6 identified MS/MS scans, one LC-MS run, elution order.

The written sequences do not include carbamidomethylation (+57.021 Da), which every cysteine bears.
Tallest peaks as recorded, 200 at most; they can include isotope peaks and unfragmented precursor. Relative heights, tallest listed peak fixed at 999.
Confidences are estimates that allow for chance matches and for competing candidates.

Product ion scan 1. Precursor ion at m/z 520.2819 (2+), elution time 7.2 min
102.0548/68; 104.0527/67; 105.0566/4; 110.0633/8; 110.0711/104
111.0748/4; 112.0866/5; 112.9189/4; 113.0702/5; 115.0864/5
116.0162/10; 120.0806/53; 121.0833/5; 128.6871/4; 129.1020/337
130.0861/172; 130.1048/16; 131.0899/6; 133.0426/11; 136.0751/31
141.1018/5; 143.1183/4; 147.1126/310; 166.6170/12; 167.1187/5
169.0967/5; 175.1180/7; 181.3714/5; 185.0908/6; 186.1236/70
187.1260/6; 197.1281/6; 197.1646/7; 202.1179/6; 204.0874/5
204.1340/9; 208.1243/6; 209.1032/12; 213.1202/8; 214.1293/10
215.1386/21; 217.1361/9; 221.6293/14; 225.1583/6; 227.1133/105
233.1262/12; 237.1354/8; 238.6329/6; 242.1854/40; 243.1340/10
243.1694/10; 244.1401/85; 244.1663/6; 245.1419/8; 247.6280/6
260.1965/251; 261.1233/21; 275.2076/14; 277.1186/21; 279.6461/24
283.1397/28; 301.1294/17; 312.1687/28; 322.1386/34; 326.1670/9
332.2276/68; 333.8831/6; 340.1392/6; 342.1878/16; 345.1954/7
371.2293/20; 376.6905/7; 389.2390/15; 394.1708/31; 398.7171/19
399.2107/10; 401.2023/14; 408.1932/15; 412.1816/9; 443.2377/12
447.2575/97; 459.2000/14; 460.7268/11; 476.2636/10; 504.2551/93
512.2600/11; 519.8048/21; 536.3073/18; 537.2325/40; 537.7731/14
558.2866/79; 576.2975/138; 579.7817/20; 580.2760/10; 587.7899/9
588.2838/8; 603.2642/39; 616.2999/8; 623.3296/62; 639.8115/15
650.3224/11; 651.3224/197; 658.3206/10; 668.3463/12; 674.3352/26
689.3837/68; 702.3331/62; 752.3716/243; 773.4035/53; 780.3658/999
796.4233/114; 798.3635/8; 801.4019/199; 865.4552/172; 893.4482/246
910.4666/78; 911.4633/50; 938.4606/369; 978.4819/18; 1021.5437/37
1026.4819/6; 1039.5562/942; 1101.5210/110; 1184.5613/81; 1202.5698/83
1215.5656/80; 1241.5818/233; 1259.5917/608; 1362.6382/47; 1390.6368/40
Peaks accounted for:
147.1126,y1
260.1965,y2
389.2390,y3
536.3073,y4
796.4233,y6
398.7171,y6^2
244.1401,b2
504.2551,b4
651.3224,b5
326.1670,b5^2
780.3658,b6
893.4482,b7
129.1020,y1-H2O
130.0861,y1-NH3
242.1854,y2-H2O
243.1694,y2-NH3
371.2293,y3-H2O
227.1133,b2-NH3
476.2636,a4
623.3296,a5
752.3716,a6
865.4552,a7
1039.5562,precursor
408.1932,internal PYF
537.2325,internal PYFE
650.3224,internal PYFEL
102.0548,E immonium
112.0866,R-NH3 immonium
120.0806,F immonium
136.0751,Y immonium
121.0833,F immonium+i
130.1048,y1-H2O+i
131.0899,y1-NH3+i
245.1419,b2+i
Match: SRPYFELK [99%]
Molecular formula: C49H74N12O13 | Precursor mass error: -0.6 ppm | Precursor neutral mass: 1038.549 Da

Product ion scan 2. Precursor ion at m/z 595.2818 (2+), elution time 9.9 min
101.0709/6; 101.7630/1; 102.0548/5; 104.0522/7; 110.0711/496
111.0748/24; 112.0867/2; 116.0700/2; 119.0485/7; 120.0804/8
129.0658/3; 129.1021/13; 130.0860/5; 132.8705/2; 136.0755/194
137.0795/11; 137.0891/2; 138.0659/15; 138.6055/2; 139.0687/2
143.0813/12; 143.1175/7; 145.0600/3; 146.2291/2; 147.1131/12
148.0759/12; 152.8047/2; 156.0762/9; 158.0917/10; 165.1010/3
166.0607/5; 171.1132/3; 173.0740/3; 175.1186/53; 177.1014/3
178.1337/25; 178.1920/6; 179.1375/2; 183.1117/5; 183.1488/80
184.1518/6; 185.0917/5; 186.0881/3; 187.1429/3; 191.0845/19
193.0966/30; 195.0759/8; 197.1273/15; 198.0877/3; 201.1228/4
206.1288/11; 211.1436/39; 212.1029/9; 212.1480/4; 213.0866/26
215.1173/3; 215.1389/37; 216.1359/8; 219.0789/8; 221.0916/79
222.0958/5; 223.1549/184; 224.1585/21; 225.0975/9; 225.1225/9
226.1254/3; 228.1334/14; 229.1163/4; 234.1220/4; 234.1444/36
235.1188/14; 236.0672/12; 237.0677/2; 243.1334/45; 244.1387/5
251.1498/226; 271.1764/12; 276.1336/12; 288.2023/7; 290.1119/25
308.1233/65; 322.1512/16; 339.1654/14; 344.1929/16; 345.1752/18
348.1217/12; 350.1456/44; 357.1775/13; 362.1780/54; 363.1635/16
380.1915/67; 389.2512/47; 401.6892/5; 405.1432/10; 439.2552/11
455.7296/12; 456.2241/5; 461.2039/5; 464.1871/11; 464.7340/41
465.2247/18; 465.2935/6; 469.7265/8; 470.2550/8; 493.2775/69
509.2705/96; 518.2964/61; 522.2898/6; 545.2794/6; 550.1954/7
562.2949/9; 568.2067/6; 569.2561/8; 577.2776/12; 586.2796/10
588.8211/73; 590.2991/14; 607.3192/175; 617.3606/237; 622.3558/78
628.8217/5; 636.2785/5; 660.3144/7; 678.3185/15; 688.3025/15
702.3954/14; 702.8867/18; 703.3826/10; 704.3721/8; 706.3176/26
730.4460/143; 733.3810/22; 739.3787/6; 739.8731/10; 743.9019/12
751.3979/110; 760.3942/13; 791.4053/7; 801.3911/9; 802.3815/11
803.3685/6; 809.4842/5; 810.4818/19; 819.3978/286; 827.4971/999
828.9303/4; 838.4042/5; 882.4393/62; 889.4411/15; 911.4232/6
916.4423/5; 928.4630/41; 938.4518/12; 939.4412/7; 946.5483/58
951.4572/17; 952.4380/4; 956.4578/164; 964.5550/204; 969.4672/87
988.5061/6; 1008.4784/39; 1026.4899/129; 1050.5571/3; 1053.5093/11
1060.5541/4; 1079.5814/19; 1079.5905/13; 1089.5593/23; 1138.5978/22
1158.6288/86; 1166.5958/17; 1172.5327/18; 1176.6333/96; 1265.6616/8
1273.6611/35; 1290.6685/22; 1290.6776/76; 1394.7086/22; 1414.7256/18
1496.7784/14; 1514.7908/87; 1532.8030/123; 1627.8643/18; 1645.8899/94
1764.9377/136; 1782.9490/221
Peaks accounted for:
147.1131,y1
234.1444,y2
509.2705,y4
622.3558,y5
751.3979,y6
882.4393,y7
969.4672,y8
1026.4899,y9
221.0916,b2
308.1233,b3
568.2067,b5
129.1021,y1-H2O
130.0860,y1-NH3
216.1359,y2-H2O
344.1929,y3-H2O
345.1752,y3-NH3
733.3810,y6-H2O
951.4572,y8-H2O
952.4380,y8-NH3
1008.4784,y9-H2O
290.1119,b3-H2O
550.1954,b5-H2O
193.0966,a2
586.2796,precursor-H2O^2
101.0709,Q immonium
102.0548,E immonium
104.0522,M immonium
120.0804,F immonium
136.0755,Y immonium
137.0795,Y immonium+i
222.0958,b2+i
Match: YGSMEIFQSK [99%]
Molecular formula: C53H80N12O17S | Precursor mass error: +0.5 ppm | Precursor neutral mass: 1188.549 Da

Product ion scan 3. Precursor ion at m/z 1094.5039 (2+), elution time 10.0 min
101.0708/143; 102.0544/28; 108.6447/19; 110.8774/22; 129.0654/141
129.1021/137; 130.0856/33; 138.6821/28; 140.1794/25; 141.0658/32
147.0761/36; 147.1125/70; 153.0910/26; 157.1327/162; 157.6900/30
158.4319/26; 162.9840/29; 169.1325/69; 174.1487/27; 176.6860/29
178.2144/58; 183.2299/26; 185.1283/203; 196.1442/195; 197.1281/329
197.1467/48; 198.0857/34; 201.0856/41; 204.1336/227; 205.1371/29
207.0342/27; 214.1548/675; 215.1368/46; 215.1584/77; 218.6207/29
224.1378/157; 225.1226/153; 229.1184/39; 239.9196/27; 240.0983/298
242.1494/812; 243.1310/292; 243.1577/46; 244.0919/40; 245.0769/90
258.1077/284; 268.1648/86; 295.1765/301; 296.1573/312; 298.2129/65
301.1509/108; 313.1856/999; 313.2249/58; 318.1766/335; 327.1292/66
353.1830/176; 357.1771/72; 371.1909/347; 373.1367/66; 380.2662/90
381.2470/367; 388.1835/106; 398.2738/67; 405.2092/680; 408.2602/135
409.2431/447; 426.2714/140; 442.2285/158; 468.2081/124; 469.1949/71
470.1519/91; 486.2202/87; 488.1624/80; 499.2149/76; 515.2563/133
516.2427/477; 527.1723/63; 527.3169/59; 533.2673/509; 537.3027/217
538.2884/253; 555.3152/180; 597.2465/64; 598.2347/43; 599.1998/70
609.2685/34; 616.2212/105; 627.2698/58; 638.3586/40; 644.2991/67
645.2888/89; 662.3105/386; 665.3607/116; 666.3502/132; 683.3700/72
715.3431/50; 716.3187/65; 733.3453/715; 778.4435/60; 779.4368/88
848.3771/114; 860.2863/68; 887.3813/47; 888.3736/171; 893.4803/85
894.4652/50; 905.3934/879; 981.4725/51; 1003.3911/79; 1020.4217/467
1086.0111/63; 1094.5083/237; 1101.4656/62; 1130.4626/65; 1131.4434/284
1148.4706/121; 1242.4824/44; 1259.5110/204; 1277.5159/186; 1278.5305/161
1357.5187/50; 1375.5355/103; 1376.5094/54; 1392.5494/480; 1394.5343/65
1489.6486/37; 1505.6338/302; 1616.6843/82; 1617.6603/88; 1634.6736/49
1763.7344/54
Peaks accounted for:
147.1125,y1
204.1336,y2
318.1766,y3
405.2092,y4
533.2673,y5
662.3105,y6
733.3453,y7
848.3771,y8
905.3934,y9
1020.4217,y10
1148.4706,y11
1277.5159,y12
1392.5494,y13
1505.6338,y14
242.1494,b2
313.1856,b3
426.2714,b4
555.3152,b5
683.3700,b6
129.1021,y1-H2O
130.0856,y1-NH3
301.1509,y3-NH3
388.1835,y4-NH3
515.2563,y5-H2O
516.2427,y5-NH3
644.2991,y6-H2O
645.2888,y6-NH3
716.3187,y7-NH3
887.3813,y9-H2O
888.3736,y9-NH3
1003.3911,y10-NH3
1130.4626,y11-H2O
1131.4434,y11-NH3
1259.5110,y12-H2O
224.1378,b2-H2O
225.1226,b2-NH3
295.1765,b3-H2O
296.1573,b3-NH3
408.2602,b4-H2O
409.2431,b4-NH3
537.3027,b5-H2O
538.2884,b5-NH3
665.3607,b6-H2O
666.3502,b6-NH3
778.4435,b7-H2O
101.0708,a1
214.1548,a2
398.2738,a4
527.3169,a5
1094.5083,precursor^2
157.1327,internal LA-CO
185.1283,internal LA
201.0856,internal AE
215.1368,internal LE-CO
229.1184,internal LD
240.0983,internal EQ-H2O
243.1310,internal LE
244.0919,internal QD
245.0769,internal DE
258.1077,internal EQ
298.2129,internal LAL
353.1830,internal LEQ-H2O
357.1771,internal QLD
371.1909,internal LEQ
373.1367,internal DEQ
442.2285,internal ALEQ
486.2202,internal EQLD
488.1624,internal DEQD
102.0544,E immonium
205.1371,y2+i
215.1584,a2+i
Match: QLALEQLDEQDGDAEQSNGK [99%]
Molecular formula: C88H142N26O39 | Precursor mass error: +0.2 ppm | Precursor neutral mass: 2186.993 Da

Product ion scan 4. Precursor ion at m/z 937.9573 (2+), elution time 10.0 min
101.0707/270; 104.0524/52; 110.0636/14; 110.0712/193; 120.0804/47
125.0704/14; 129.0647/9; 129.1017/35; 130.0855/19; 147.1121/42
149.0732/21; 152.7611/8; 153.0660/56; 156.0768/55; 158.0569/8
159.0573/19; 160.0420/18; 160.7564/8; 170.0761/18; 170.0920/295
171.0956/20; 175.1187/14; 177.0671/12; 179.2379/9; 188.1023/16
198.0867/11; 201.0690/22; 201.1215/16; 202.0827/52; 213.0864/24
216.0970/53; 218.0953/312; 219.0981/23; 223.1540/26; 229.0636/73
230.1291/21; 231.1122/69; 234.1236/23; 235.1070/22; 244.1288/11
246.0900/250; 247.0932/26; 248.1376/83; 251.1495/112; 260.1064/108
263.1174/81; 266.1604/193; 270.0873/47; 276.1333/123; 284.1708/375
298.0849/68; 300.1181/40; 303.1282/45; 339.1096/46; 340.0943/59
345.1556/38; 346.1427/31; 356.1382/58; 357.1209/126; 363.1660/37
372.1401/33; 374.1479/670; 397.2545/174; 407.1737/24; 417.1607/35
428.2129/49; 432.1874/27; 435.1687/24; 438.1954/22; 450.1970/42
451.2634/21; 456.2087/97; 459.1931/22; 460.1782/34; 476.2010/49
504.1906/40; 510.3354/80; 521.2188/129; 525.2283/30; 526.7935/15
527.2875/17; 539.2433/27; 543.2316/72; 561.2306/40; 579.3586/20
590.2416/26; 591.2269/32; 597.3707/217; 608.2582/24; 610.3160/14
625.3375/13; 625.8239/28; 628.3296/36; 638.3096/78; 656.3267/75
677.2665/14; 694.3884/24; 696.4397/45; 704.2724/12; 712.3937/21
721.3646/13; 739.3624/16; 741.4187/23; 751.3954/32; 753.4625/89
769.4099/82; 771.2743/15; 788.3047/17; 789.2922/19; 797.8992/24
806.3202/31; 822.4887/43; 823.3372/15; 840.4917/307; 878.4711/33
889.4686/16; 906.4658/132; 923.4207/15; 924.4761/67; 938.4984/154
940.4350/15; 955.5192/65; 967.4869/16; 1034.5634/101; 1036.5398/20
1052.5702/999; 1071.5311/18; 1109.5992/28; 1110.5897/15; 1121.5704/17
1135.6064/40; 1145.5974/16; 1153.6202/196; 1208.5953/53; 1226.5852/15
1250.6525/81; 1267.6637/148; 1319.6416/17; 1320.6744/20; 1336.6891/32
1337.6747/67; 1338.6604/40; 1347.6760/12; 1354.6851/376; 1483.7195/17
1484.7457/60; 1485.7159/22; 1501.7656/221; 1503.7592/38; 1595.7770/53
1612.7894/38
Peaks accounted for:
147.1121,y1
284.1708,y2
397.2545,y3
510.3354,y4
597.3707,y5
696.4397,y6
753.4625,y7
840.4917,y8
955.5192,y9
1052.5702,y10
526.7935,y10^2
1153.6202,y11
1267.6637,y12
1354.6851,y13
1501.7656,y14
246.0900,b2
374.1479,b3
521.2188,b4
823.3372,b7
129.1017,y1-H2O
130.0855,y1-NH3
266.1604,y2-H2O
579.3586,y5-H2O
822.4887,y8-H2O
1034.5634,y10-H2O
1135.6064,y11-H2O
625.8239,y12-NH3^2
1336.6891,y13-H2O
1337.6747,y13-NH3
1484.7457,y14-NH3
1612.7894,y15-NH3
229.0636,b2-NH3
356.1382,b3-H2O
357.1209,b3-NH3
504.1906,b4-NH3
590.2416,b5-H2O
591.2269,b5-NH3
806.3202,b7-NH3
218.0953,a2
188.1023,internal NT-CO
198.0867,internal NT-H2O
201.1215,internal SL
202.0827,internal SN
213.0864,internal PD
216.0970,internal NT
223.1540,internal LH-CO
235.1070,internal FS
244.1288,internal SGV
248.1376,internal QF-CO
251.1495,internal LH
260.1064,internal MQ
276.1333,internal QF
300.1181,internal PDS
303.1282,internal SNT
345.1556,internal QFS-H2O
363.1660,internal QFS
407.1737,internal MQF
450.1970,internal FSNT
451.2634,internal SLLH
456.2087,internal PDSGV
101.0707,Q immonium
104.0524,M immonium
110.0712,H immonium
120.0804,F immonium
219.0981,a2+i
247.0932,b2+i
Match: NMQFSNTPDSGVSLLHK [99%]
Molecular formula: C80H127N23O27S | Precursor mass error: +0.4 ppm | Precursor neutral mass: 1873.900 Da

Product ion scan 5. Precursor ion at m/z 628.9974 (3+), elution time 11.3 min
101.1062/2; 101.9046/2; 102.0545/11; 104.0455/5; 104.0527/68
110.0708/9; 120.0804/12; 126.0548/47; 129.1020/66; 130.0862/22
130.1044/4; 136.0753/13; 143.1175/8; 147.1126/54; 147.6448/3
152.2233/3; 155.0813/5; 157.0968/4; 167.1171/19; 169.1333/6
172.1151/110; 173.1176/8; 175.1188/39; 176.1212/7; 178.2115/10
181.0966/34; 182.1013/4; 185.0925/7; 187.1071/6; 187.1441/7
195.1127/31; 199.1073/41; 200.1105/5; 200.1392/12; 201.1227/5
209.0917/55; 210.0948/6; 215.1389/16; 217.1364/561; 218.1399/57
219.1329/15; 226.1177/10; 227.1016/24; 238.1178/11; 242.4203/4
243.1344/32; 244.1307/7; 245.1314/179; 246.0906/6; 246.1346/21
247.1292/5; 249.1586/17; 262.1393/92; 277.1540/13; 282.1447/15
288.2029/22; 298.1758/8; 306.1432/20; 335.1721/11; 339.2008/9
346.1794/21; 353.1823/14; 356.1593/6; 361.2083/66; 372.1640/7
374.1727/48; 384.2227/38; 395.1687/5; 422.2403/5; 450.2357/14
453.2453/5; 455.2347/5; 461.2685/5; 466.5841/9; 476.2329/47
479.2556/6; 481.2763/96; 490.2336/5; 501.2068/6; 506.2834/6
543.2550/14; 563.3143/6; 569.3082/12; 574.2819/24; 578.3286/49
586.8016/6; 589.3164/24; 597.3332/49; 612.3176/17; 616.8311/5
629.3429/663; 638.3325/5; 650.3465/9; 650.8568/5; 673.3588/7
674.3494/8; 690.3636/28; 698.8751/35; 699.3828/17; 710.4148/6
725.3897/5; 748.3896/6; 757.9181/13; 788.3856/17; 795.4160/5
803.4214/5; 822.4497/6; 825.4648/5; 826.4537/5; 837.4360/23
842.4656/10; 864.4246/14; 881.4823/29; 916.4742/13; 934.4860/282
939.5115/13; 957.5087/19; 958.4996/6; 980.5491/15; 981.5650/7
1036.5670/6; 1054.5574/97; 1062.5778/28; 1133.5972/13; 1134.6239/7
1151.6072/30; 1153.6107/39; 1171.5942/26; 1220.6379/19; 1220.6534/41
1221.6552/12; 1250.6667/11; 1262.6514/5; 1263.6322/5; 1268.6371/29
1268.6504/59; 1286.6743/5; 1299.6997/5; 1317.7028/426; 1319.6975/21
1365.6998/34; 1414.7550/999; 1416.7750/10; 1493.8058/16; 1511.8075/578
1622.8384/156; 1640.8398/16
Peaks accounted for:
147.1126,y1
262.1393,y2
361.2083,y3
476.2329,y4
589.3164,y5
690.3636,y6
837.4360,y7
934.4860,y8
1062.5778,y9
1220.6534,y11
1317.7028,y12
1414.7550,y13
1511.8075,y14
1640.8398,y15
245.1314,b2
374.1727,b3
129.1020,y1-H2O
130.0862,y1-NH3
244.1307,y2-H2O
916.4742,y8-H2O
1299.6997,y12-H2O
650.3465,y12-H2O^2
698.8751,y13-H2O^2
1493.8058,y14-H2O
1622.8384,y15-H2O
356.1593,b3-H2O
803.4214,b15-H2O^2
217.1364,a2
346.1794,a3
157.0968,internal PS-CO
167.1171,internal PP-CO
185.0925,internal PS
187.1441,internal TI-CO
195.1127,internal PP
199.1073,internal EP-CO
200.1392,internal AK
209.0917,internal EP-H2O
215.1389,internal TI
227.1016,internal EP
243.1344,internal LE
282.1447,internal PPS
353.1823,internal PPSA
384.2227,internal PSAK
450.2357,internal PPPSA
481.2763,internal PPSAK
574.2819,internal PFTID
578.3286,internal PPPSAK
673.3588,internal PFTIDV
101.1062,K immonium
102.0545,E immonium
104.0527,M immonium
120.0804,F immonium
130.1044,y1-H2O+i
200.1105,internal EP-CO+i
210.0948,internal EP-H2O+i
218.1399,a2+i
246.1346,b2+i
699.3828,y13-H2O^2+i
1221.6552,y11+i
Match: MLEPPPSAKPFTIDVDK [99%]
Molecular formula: C86H137N19O26S | Precursor mass error: +0.0 ppm | Precursor neutral mass: 1883.970 Da

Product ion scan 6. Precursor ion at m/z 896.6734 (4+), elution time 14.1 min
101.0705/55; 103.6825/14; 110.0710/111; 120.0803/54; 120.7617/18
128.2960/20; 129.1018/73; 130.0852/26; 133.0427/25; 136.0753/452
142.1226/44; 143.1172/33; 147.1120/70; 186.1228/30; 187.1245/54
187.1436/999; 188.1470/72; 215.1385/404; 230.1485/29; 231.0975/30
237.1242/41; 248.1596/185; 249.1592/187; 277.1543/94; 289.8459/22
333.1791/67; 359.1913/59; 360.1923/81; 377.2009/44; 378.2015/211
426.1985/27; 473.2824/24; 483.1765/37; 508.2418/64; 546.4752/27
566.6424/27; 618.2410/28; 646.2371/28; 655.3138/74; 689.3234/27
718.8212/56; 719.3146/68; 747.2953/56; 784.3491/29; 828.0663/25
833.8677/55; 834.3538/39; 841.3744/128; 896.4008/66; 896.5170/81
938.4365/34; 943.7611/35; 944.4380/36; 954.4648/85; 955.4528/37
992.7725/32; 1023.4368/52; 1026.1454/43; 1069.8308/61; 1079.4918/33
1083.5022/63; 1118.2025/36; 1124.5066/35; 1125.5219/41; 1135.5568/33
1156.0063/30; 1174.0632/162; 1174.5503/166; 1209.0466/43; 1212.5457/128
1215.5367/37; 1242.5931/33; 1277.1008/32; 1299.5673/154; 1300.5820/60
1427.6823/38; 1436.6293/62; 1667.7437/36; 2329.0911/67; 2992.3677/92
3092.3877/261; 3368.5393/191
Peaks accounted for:
147.1120,y1
248.1596,y2
377.2009,y3
508.2418,y4
655.3138,y5
784.3491,y6
841.3744,y7
954.4648,y8
1083.5022,y9
1212.5457,y10
1299.5673,y11
1436.6293,y12
718.8212,y12^2
833.8677,y14^2
1125.5219,y20^2
1174.0632,y21^2
1242.5931,y22^2
943.7611,y25^3
2992.3677,y26
215.1385,b2
378.2015,b3
1026.1454,b27^3
1069.8308,b28^3
129.1018,y1-H2O
130.0852,y1-NH3
230.1485,y2-H2O
359.1913,y3-H2O
2329.0911,y21-H2O
360.1923,b3-H2O
473.2824,b4-H2O
187.1436,a2
231.0975,internal TE
249.1592,internal LY-CO
277.1543,internal LY
483.1765,internal CANH
110.0710,H immonium
120.0803,F immonium
133.0427,C(cam) immonium
136.0753,Y immonium
188.1470,a2+i
Match: TLYLTYCANHPSAVNVLTEHSEELGEFMETK [99%]
Molecular formula: C157H239N39O53S2 | Precursor mass error: -0.1 ppm | Precursor neutral mass: 3582.664 Da

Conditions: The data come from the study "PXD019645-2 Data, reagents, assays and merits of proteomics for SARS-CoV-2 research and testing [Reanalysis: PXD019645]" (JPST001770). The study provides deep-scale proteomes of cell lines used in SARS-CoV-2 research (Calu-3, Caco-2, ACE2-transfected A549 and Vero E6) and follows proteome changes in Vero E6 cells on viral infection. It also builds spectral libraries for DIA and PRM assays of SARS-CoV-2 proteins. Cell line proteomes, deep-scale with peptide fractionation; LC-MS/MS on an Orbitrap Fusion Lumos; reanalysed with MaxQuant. enzyme=trypsin. Instrument used: Orbitrap Fusion Lumos.